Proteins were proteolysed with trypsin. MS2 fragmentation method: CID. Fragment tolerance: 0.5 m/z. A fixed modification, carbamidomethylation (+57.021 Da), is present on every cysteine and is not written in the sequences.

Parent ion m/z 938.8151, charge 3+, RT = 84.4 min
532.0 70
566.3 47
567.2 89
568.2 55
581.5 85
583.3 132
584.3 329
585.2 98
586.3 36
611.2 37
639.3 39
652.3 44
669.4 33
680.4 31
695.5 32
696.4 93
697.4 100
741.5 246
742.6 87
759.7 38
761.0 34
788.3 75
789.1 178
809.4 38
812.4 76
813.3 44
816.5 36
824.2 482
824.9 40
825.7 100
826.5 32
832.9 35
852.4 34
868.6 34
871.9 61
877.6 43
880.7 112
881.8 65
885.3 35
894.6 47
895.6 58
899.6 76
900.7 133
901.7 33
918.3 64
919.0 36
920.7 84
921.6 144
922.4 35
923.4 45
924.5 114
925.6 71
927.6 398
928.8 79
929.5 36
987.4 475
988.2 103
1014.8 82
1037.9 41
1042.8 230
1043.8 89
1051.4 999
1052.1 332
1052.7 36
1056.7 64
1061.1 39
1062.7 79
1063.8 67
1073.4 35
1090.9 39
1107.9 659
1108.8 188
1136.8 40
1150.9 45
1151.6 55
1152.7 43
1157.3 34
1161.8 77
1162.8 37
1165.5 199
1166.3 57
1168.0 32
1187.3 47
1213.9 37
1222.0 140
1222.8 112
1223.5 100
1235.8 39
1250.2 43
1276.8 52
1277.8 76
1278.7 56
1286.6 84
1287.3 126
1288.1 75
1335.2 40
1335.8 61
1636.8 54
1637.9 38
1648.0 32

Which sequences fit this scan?
QNENDIQVNIAGEIDVYSAPVLREK
Match confidence: very strong, 99%

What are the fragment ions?
581.5 [y10++ or y16-H2O+++], 583.3 [b5-H2O], 584.3 [b5-NH3], 585.2 [b5-NH3 isotope], 696.4 [b6-H2O], 697.4 [b6-NH3], 741.5 [y6], 742.6 [y6 isotope], 812.4 [y7], 813.3 [y7 isotope], 824.2 [y15++], 880.7 [y16++], 899.6 [y8], 923.4 [b8-H2O], 924.5 [b8-NH3], 925.6 [b8-NH3 isotope], 987.4 [y18++], 1051.4 [y19++], 1062.7 [y9], 1063.8 [y9 isotope], 1107.9 [y20++], 1165.5 [y21++], 1222.0 [y22++], 1276.8 [y11], 1286.6 [y23++]